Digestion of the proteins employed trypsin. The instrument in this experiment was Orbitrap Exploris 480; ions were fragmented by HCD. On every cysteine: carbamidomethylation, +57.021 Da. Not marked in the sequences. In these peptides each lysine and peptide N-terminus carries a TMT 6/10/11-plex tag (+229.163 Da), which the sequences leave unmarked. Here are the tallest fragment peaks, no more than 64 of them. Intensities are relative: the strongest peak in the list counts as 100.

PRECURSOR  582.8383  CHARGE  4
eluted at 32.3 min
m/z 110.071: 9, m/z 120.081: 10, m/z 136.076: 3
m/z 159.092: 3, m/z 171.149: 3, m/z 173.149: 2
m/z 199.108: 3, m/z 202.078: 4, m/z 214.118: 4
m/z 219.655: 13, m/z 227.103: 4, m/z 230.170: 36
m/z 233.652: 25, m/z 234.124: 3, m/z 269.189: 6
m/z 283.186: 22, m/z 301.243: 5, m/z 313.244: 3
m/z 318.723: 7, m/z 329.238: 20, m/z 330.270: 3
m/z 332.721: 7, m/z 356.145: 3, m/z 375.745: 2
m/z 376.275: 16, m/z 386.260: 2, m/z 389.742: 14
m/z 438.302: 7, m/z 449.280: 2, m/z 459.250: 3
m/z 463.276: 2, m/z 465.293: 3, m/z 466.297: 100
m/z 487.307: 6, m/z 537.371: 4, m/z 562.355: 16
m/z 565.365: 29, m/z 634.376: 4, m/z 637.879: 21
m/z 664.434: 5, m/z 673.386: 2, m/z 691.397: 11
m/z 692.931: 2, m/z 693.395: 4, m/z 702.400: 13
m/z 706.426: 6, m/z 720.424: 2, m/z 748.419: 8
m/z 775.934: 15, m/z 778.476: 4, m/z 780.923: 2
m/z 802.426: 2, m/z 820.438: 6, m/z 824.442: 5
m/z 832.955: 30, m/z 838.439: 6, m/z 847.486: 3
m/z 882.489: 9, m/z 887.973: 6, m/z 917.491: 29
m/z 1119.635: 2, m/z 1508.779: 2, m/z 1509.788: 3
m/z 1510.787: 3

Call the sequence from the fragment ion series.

The precursor's neutral mass is 2327.324 Da, given m/z 582.8383 and charge 4+.

The y ladder begins at 19.018 (water plus a proton) and is read from the C-terminus:
y1 376.275: +357.257 = K(+229.16)
y2 562.355: +186.080 = W
y3 691.397: +129.042 = E
y4 820.438: +129.041 = E
y5 917.491: +97.053 = P
From the final y ion to the whole peptide (MH+): 1410.84 = a gap, left open

We read the b series from the N-terminus, starting from a proton (1.007):
b1 329.238: +328.231 = V with the terminal +229.16
b2 466.297: +137.059 = H
b3 565.365: +99.068 = V
b4 664.434: +99.069 = V
b5 778.476: +114.042 = N

Across the two ladders, b 778.476 to the complement of y 917.491: 633.37 = a gap, left open

From these steps alone: VHVVN(633.37 Da)PEEWK.

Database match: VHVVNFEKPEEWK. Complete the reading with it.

The gap of 633.37 is FEK(+229.16), calculated 633.369.
Peptide mass: 2327.325 Da (calculated).

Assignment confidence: very strong, 99%
Annotation:
y1: 376.275
y2: 562.355
y3: 691.397
y4: 820.438
y5: 917.491
y5++: 459.250
y6++: 637.879
y7++: 702.400
y8++: 775.934
y9++: 832.955
y10++: 882.489
b1: 329.238
b2: 466.297
b2++: 233.652
b3: 565.365
b3++: 283.186
b4: 664.434
b4++: 332.721
b5: 778.476
b5++: 389.742
b6++: 463.276
b8++: 706.426
y3-H2O: 673.386
y4-H2O: 802.426
y7-H2O++: 693.395
y9-NH3++: 824.442
a1: 301.243
a2: 438.302
a3: 537.371
internal PE-CO: 199.108
internal VN: 214.118
internal PE: 227.103
internal PEE: 356.145
internal EK: 487.307
internal FEK: 634.376
internal NFEK: 748.419
immonium H: 110.071
immonium F: 120.081
immonium W: 159.092
tag ion: 230.170